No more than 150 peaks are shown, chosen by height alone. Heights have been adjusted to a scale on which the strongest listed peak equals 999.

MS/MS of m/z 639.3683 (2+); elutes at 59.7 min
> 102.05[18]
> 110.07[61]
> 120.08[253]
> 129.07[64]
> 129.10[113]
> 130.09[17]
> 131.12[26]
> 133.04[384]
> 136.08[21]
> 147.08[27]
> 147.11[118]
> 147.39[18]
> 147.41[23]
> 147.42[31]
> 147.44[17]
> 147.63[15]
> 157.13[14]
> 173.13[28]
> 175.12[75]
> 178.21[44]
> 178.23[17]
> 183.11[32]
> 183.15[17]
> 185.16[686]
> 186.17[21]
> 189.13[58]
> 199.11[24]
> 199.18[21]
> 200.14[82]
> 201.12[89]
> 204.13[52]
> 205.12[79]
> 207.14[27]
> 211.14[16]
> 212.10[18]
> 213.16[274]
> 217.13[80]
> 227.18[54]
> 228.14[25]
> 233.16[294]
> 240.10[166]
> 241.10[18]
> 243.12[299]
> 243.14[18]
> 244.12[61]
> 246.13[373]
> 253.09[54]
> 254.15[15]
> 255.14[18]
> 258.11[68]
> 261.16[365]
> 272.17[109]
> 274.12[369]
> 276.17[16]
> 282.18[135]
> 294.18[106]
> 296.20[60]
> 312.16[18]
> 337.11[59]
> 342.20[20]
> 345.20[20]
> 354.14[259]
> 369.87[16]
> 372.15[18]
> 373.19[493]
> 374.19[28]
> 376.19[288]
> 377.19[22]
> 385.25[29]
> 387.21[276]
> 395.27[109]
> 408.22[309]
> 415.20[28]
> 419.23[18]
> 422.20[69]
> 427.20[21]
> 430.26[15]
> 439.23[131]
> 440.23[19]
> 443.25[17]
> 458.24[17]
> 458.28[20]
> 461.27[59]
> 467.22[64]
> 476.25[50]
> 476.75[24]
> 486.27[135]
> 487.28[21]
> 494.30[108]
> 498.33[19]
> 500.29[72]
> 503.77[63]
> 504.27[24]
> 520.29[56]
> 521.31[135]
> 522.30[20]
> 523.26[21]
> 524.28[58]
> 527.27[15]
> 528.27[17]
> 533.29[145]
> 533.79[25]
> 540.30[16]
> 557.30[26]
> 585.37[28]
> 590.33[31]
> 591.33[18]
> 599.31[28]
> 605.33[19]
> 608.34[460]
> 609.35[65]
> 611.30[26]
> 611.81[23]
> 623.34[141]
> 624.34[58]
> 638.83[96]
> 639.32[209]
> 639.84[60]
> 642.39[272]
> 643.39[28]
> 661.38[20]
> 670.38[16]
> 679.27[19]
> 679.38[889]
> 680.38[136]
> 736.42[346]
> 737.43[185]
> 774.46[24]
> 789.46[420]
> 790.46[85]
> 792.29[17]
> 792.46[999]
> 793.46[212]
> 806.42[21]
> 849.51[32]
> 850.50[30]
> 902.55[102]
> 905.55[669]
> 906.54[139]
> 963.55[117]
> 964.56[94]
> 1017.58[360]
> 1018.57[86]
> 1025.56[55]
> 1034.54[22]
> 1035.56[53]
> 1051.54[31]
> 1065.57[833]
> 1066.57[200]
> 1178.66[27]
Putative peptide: VLC[Carbamidomethyl]LLASLFGGK (0.99)
Formula: C59H100N14O15S
Calculated monoisotopic mass: 1276.7213 Da
Explained intensity: 61%
Bonds covered: 11 of 11
Measured neutral mass: 1276.722 Da
Order not fixed by the main ion series: none
Matched peaks:
y8: 792.46
y7: 679.38
y10: 1065.57
a2: 185.16
y9: 905.55
b3: 373.19
y6: 608.34
immonium C(cam): 133.04
LC[Carbamidomethyl]-CO internal: 246.13
LC[Carbamidomethyl] internal: 274.12
y3: 261.16
b9: 1017.58
y4: 408.22
LC[Carbamidomethyl]L internal: 387.21
b2: 213.16
immonium F: 120.08
y8 isotope: 793.46
y10 isotope: 1066.57
y10^2+: 533.29
y9 isotope: 906.54
y7 isotope: 680.38
b4: 486.27
y5: 521.31
y1: 147.11
y1-H2O: 129.10
SL internal: 201.12
b9 isotope: 1018.57
LC[Carbamidomethyl]LL internal: 500.29
y6 isotope: 609.35
y10-H2O^2+: 524.28
LL internal: 227.18
y2: 204.13
SL-H2O internal: 183.11
y6-H2O: 590.33
LLAS internal: 385.25
SL-CO internal: 173.13
b3 isotope: 374.19
y11: 1178.66
y10^2+ isotope: 533.79
y8-H2O: 774.46
LL-CO internal: 199.18
a2 isotope: 186.17
b4 isotope: 487.28
a3: 345.20
y5 isotope: 522.30
a4: 458.28
y3-H2O: 243.14
y6-H2O isotope: 591.33
ASLF internal: 419.23
y1-NH3: 130.09
C[Carbamidomethyl]LLA internal: 458.24

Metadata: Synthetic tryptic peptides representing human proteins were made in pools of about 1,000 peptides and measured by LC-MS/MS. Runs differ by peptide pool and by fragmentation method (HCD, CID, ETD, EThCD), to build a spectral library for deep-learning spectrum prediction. Sample conditions: run type: standard; material: synthetic tryptic peptide pool. Setup: Orbitrap Fusion ETD, HCD. The sample consists of synthetic peptides.